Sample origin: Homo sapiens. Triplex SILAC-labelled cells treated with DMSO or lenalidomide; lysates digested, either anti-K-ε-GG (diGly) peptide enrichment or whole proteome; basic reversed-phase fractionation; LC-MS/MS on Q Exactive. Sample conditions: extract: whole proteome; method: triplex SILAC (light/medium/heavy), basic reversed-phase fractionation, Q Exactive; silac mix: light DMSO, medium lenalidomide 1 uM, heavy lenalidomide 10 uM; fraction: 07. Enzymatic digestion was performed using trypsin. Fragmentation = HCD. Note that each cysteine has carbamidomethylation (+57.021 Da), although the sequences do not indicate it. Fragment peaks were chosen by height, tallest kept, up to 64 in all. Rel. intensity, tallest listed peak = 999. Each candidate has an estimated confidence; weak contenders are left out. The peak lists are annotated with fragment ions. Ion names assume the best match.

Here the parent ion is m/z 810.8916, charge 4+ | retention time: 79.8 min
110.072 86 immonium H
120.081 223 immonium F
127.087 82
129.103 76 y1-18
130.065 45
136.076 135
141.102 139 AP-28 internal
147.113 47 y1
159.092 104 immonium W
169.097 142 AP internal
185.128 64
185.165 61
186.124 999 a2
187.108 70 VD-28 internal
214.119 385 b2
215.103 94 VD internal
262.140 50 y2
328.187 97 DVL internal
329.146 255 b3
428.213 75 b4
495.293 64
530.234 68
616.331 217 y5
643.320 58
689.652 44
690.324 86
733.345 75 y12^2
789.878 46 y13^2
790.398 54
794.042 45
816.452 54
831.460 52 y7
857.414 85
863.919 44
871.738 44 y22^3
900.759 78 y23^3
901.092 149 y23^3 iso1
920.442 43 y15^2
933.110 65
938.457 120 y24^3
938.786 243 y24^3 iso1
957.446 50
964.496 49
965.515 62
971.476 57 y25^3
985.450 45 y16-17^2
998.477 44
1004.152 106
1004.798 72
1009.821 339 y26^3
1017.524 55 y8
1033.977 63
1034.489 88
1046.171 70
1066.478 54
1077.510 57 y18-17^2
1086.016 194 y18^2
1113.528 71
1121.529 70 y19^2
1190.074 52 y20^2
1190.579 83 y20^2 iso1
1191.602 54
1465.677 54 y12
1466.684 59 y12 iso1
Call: NVDVLSFSHAPSFNFLSNSCWSKPKEDK
Certainty: 99%
Theoretical neutral mass: 3239.5346 Da | Matched intensity: 73% | Bond coverage: 16 of 27 | Source protein: F-box only protein 30 (FBXO30, Q8TB52) | Position in protein: 377-404 | Organism: Homo sapiens | Precursor neutral mass: 3239.537 Da